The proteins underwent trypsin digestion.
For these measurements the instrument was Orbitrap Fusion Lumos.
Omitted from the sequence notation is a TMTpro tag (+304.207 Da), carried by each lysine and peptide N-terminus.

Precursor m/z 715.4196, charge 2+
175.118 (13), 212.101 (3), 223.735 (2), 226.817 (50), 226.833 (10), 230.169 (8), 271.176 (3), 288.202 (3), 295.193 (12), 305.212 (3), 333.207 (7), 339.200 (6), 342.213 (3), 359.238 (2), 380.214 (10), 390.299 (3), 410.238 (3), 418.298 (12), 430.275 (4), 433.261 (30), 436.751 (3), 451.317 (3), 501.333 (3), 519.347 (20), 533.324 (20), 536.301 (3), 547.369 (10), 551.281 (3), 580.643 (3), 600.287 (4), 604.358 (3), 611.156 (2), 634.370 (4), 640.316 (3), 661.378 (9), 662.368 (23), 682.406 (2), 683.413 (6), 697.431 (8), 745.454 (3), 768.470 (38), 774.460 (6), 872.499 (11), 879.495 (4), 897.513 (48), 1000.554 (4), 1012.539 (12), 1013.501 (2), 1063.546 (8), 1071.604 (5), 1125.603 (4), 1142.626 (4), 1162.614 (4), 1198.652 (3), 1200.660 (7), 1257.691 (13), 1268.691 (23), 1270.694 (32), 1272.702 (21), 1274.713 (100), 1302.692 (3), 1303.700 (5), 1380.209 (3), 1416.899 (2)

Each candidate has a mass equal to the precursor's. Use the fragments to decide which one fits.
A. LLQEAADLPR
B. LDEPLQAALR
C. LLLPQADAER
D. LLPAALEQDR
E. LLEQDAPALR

B, which is LDEPLQAALR.

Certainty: 0.99
Annotated peaks:
175.118,y1
288.202,y2
359.238,y3
430.275,y4
768.470,y7
897.513,y8
1012.539,y9
418.298,b1
533.324,b2
662.368,b3
872.499,b5
1000.554,b6
1071.604,b7
1142.626,b8
271.176,y2-17
342.213,y3-17
879.495,y8-18
1125.603,b8-17
390.299,a1
634.370,a3
339.200,internal-PLQ
410.238,internal-PLQA
305.212,intact tag